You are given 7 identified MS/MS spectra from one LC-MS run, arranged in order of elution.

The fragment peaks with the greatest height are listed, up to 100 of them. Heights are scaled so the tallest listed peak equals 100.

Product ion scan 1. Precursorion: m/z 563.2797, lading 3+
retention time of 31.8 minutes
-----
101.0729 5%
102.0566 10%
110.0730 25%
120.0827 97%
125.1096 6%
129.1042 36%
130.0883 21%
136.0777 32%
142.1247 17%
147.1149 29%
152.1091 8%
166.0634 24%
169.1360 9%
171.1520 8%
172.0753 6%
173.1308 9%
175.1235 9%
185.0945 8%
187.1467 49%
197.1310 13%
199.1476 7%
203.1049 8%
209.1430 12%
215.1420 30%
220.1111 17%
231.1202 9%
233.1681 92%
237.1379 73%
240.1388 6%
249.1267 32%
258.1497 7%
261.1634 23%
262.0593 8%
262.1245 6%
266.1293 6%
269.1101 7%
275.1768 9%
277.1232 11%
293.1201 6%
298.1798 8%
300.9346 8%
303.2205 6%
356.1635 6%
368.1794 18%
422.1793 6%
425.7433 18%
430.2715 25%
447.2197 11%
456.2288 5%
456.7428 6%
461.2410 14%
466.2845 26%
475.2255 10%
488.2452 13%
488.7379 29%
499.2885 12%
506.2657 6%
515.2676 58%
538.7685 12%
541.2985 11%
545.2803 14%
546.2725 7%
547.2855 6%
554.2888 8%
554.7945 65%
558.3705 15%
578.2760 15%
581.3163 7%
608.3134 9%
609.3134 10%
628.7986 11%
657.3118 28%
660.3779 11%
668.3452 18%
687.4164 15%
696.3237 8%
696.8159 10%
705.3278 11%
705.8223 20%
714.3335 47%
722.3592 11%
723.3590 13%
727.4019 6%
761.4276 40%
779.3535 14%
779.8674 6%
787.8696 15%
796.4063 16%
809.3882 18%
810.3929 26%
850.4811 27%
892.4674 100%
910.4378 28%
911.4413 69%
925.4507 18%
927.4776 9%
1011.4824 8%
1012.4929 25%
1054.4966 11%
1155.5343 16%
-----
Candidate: LFNGTTEEQSDYRK (near certain)
PTMs: none
Precursor mass error: +19.1 ppm
Protein's organism: Carnobacterium divergens
Assigned peaks: 120.0827 [Imm-F], 233.1681 [a2], 515.2676 [b5-H2O], 714.3335 [y12++], 129.1042 [y1-H2O], 136.0777 [Imm-Y], 147.1149 [y1], 657.3118 [y11++], 466.2845 [y3], 261.1634 [b2], 130.0883 [y1-NH3], 705.8223 [y12-NH3++], 668.3452 [y5], 925.4507 [y7], 796.4063 [y6], 1155.5343 [y9], 787.8696 [y13++], 578.2760 [y9++], 779.3535 [y13-NH3++], 705.3278 [y12-H2O++], 628.7986 [y10++], 1054.4966 [y8], 102.0566 [Imm-E], 581.3163 [y4], 303.2205 [y2], 101.0729 [Imm-Q]
Apparently also in the isolation window: LTTSNFGEQK [z=2] - 215.1420 [b2], 275.1768 [y2], 461.2410 [y4], 608.3134 [y5], 722.3592 [y6], 809.3882 [y7], 910.4378 [y8], 1011.4824 [y9]

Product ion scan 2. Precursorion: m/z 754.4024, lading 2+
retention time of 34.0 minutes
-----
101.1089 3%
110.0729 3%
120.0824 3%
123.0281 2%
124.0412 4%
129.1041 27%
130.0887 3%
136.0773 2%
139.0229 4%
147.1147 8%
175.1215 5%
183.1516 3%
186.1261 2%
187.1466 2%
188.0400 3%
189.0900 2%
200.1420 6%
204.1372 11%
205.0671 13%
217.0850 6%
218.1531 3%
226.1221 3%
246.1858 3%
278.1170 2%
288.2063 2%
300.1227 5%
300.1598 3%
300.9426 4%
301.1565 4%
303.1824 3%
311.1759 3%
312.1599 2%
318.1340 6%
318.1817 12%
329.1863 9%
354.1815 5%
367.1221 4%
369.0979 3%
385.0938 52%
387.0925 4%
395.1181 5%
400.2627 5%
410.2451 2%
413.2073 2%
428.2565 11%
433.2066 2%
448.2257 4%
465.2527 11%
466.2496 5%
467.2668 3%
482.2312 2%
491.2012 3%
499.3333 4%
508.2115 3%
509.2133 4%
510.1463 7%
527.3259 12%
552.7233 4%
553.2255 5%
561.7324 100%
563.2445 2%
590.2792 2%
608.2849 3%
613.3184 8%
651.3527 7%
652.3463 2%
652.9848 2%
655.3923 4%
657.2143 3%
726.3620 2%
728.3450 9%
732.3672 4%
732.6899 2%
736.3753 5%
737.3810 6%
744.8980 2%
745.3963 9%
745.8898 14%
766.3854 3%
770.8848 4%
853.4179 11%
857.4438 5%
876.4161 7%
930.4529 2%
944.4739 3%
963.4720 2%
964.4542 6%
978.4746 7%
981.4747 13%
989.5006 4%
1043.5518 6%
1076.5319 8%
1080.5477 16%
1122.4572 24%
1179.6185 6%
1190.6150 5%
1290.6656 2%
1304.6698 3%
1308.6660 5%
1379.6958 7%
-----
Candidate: KAEVVQSDSVFNGK (near certain)
PTMs: none
Precursor mass error: +14.9 ppm
Protein's organism: Carnobacterium divergens
Assigned peaks: 129.1041 [y1-H2O], 1080.5477 [y10], 745.8898 [prec-NH3++], 981.4747 [y9], 527.3259 [b5], 318.1817 [y3], 853.4179 [y8], 204.1372 [y2], 428.2565 [b4], 465.2527 [y4], 745.3963 [prec-H2O++], 329.1863 [b3], 147.1147 [y1], 1379.6958 [y13], 651.3527 [y6], 1043.5518 [b10], 964.4542 [y9-NH3], 1179.6185 [y11], 200.1420 [b2], 1190.6150 [b11], 1308.6660 [y12], 400.2627 [a4], 857.4438 [b8], 301.1565 [y3-NH3], 499.3333 [a5], 448.2257 [y4-NH3], 655.3923 [b6], 130.0887 [y1-NH3], 766.3854 [y7], 311.1759 [b3-H2O], 1304.6698 [b12], 101.1089 [a1], 944.4739 [b9], 120.0824 [Imm-F], 300.1598 [internal AEV], 186.1261 [y2-H2O], 963.4720 [y9-H2O], 312.1599 [b3-NH3], 410.2451 [b4-H2O]
Apparently also in the isolation window: SETLSLSEQQEQK [z=2] - 217.0850 [b2], 318.1340 [b3], 876.4161 [y7], 989.5006 [y8], 1076.5319 [y9], 1290.6656 [y11]

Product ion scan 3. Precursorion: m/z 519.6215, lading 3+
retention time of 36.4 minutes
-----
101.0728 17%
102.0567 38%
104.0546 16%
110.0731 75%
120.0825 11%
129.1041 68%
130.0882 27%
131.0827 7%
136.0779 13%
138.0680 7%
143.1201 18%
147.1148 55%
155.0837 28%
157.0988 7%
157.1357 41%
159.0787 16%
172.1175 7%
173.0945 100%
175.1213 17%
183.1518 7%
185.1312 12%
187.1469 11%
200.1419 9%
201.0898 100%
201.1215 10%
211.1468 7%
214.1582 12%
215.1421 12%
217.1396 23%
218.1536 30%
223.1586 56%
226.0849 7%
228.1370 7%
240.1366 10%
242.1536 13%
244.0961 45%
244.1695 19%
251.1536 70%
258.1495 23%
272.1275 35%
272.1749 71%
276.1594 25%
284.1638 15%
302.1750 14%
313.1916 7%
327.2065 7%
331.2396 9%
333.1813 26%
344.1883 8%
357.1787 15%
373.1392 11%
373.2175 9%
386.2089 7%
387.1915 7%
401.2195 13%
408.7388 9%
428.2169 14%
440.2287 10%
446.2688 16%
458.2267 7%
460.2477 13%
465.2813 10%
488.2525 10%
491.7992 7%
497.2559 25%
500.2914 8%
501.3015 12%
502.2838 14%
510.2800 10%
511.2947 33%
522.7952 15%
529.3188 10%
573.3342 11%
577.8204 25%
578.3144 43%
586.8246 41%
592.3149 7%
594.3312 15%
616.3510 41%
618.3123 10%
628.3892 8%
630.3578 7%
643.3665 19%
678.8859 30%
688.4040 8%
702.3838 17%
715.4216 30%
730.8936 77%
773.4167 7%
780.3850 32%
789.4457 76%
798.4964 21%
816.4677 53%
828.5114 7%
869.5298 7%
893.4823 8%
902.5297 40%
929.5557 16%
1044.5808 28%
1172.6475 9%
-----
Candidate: AEAIQDITVSKEPR (near certain)
PTMs: none
Precursor mass error: +14.2 ppm
Protein's organism: Carnobacterium divergens
Assigned peaks: 173.0945 [a2], 201.0898 [b2], 272.1749 [y2], 816.4677 [y7], 578.3144 [y10-NH3++], 616.3510 [y5], 586.8246 [y10++], 102.0567 [Imm-E], 272.1275 [b3], 678.8859 [y12++], 715.4216 [y6], 1044.5808 [y9], 577.8204 [y10-H2O++], 643.3665 [y11++], 101.0728 [Imm-Q], 175.1213 [y1], 929.5557 [y8], 522.7952 [y9++], 357.1787 [internal IQD], 428.2169 [internal AIQD], 401.2195 [y3], 465.2813 [y8++], 529.3188 [y4], 1172.6475 [y10], 408.7388 [y7++], 313.1916 [internal AIQ]

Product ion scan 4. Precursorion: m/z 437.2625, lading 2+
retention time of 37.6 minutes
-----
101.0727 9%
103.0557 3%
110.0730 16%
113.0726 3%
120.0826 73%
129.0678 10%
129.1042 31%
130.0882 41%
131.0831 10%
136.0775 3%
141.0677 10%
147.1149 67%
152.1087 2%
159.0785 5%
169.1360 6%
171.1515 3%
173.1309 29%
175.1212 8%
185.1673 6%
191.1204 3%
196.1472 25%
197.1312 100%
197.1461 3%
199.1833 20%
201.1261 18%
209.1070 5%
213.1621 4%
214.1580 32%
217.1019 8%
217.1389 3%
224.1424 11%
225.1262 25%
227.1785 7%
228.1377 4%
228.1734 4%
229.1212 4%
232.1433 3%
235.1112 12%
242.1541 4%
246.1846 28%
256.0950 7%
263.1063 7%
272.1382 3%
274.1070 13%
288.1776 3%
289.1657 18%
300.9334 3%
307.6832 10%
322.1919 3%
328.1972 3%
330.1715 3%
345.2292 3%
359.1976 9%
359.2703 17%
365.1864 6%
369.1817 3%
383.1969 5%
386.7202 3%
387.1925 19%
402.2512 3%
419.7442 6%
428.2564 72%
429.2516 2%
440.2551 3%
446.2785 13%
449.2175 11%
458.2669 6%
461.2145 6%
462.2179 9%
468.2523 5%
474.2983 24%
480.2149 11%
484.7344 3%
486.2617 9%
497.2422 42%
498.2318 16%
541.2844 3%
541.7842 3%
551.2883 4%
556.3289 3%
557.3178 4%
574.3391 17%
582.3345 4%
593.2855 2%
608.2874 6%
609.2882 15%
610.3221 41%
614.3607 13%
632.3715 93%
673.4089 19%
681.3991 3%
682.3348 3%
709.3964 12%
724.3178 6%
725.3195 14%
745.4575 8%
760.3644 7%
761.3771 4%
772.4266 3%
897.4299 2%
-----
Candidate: QLGTDLVK (near certain)
PTMs: none
Precursor mass error: +15.7 ppm
Protein's organism: Carnobacterium divergens
Assigned peaks: 632.3715 [y6], 428.2564 [prec-H2O++], 147.1149 [y1], 497.2422 [b5-H2O], 610.3221 [b6-H2O], 130.0882 [y1-NH3], 214.1580 [a2], 129.1042 [y1-H2O], 246.1846 [y2], 225.1262 [b2-NH3], 474.2983 [y4], 387.1925 [internal LGTD], 201.1261 [internal DL-CO], 359.2703 [y3], 498.2318 [b5-NH3], 614.3607 [y6-H2O], 274.1070 [internal GTD], 709.3964 [b7-H2O], 224.1424 [b2-H2O], 307.6832 [y6-H2O++], 131.0831 [internal GT-CO], 141.0677 [internal GT-H2O], 101.0727 [a1], 745.4575 [y7], 256.0950 [internal GTD-H2O], 185.1673 [internal LV-CO], 159.0785 [internal GT], 383.1969 [b4-NH3], 242.1541 [b2], 229.1212 [internal DL], 213.1621 [internal LV], 228.1734 [y2-H2O], 330.1715 [internal TDL], 288.1776 [y5++]

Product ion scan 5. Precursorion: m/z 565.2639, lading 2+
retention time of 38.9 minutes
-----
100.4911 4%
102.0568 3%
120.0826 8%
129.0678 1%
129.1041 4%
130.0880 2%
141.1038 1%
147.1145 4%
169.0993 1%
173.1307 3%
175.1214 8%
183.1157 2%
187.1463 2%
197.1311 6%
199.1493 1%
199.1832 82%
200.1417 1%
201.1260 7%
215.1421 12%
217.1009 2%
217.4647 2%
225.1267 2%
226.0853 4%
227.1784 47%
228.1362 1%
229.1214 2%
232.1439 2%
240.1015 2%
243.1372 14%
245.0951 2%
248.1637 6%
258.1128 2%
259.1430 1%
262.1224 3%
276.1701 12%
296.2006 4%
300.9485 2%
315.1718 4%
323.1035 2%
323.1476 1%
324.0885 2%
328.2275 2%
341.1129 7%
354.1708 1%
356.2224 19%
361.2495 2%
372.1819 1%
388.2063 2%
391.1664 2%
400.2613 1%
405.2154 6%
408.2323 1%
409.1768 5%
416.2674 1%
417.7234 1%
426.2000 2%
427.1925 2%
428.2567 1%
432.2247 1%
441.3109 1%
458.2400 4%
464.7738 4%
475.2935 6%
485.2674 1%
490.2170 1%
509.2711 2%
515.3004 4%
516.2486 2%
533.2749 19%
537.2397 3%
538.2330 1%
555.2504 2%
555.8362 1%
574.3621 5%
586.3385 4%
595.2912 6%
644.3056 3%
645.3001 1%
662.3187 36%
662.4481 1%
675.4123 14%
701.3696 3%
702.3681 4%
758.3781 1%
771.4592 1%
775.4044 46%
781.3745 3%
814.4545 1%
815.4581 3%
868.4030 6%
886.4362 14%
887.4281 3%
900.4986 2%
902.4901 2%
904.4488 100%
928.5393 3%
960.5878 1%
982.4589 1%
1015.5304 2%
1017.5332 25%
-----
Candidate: FNSWYQER (very likely)
PTMs: none
Precursor mass error: +12.7 ppm
Protein's organism: Carnobacterium divergens
Assigned peaks: 120.0826 [Imm-F], 175.1214 [y1], 595.2912 [y4], 868.4030 [y6], 262.1224 [b2], 102.0568 [Imm-E], 781.3745 [y5], 245.0951 [b2-NH3], 432.2247 [y3], 982.4589 [y7]
Apparently also in the isolation window: ILEIEQETR [z=2] - 227.1784 [b2], 276.1701 [y2], 356.2224 [b3], 405.2154 [y3], 533.2749 [y4], 662.3187 [y5], 775.4044 [y6], 904.4488 [y7], 1017.5332 [y8]

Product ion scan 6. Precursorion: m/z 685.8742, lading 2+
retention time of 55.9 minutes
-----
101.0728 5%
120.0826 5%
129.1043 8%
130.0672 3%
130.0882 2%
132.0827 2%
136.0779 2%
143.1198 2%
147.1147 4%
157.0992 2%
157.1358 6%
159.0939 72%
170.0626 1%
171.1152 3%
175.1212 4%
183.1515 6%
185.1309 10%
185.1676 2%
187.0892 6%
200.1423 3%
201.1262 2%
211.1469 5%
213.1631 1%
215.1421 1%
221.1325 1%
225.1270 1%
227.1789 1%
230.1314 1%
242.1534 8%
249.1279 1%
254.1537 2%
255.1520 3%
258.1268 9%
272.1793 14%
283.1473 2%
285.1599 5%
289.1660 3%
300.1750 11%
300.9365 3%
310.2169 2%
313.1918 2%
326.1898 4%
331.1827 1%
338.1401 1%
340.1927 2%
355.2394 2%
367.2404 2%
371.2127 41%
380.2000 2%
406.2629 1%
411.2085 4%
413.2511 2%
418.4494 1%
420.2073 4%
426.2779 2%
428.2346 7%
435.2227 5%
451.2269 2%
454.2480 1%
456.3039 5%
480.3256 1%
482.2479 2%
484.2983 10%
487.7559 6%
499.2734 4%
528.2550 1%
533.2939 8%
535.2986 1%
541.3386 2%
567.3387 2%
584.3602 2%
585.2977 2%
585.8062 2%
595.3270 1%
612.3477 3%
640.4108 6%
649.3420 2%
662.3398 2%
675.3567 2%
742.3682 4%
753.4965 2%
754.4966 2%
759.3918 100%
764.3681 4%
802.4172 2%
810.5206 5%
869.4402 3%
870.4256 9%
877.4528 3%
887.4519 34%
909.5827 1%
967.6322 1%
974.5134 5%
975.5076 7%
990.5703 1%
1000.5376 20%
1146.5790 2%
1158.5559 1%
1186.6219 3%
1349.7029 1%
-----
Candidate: LAWLQPELMNR (near certain)
PTMs: none
Precursor mass error: +11.8 ppm
Assigned peaks: 759.3918 [y6], 159.0939 [Imm-W], 371.2127 [b3], 887.4519 [y7], 1000.5376 [y8], 272.1793 [internal WL-CO], 300.1750 [internal WL], 484.2983 [b4], 185.1309 [b2], 870.4256 [y7-NH3], 258.1268 [internal AW], 242.1534 [internal LQ], 533.2939 [y4], 428.2346 [internal WLQ], 157.1358 [a2], 435.2227 [y7-H2O++], 456.3039 [a4], 101.0728 [Imm-Q], 175.1212 [y1], 499.2734 [internal AWLQ], 742.3682 [y6-NH3], 420.2073 [y3], 869.4402 [y7-H2O], 289.1660 [y2], 1186.6219 [y9], 380.2000 [y6++], 662.3398 [y5], 585.2977 [y9-NH3++], 340.1927 [internal PEL], 595.3270 [b5-NH3], 230.1314 [internal AW-CO]

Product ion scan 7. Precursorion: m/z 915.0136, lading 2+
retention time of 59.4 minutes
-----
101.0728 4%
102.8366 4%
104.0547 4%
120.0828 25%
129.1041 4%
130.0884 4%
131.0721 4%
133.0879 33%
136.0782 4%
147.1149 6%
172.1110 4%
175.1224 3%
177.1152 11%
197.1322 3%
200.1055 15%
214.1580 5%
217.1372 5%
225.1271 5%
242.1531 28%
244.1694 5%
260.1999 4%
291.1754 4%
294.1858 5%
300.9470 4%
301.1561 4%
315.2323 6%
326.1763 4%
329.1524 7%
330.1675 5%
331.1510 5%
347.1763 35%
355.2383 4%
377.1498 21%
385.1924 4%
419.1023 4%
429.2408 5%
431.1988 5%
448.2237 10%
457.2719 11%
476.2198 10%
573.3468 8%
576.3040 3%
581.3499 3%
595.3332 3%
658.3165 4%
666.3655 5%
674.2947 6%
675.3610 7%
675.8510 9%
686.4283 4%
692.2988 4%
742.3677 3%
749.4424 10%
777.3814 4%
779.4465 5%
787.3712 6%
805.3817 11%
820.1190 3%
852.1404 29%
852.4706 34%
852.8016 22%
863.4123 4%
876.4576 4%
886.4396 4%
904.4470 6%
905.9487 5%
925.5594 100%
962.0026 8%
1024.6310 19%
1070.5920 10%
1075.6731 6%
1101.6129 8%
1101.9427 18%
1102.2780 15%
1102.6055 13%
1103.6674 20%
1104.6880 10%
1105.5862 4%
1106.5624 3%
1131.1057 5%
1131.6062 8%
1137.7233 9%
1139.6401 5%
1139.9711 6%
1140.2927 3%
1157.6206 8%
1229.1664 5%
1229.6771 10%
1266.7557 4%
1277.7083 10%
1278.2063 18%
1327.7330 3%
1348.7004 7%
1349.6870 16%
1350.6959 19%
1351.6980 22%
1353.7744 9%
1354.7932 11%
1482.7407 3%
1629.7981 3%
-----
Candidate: FGGDVSELVPAAINQAIK (very likely)
PTMs: none
Precursor mass error: +21.6 ppm
Protein's organism: Carnobacterium divergens
Assigned peaks: 925.5594 [y9], 120.0828 [Imm-F], 377.1498 [b4], 1024.6310 [y10], 805.3817 [b8], 448.2237 [a5], 476.2198 [b5], 1137.7233 [y11], 573.3468 [y5], 329.1524 [internal GGDV], 904.4470 [b9], 147.1149 [y1], 787.3712 [b8-H2O], 429.2408 [internal VSEL], 330.1675 [internal SEL], 1266.7557 [y12], 130.0884 [y1-NH3], 129.1041 [y1-H2O], 692.2988 [b7], 101.0728 [Imm-Q], 886.4396 [b9-H2O], 260.1999 [y2], 686.4283 [y6], 876.4576 [a9]

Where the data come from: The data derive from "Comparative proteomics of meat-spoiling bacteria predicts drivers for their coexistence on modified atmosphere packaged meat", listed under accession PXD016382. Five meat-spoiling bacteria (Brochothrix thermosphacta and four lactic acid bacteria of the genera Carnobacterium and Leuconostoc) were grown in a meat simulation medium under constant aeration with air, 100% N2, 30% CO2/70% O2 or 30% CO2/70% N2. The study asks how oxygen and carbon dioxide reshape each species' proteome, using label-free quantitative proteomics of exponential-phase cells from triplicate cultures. Sample conditions: material: bacterial cells; medium: meat simulation medium; time: exponential growth phase. Protease for the digest: trypsin. Spectra from Q Exactive HF-X, fragmentation method HCD.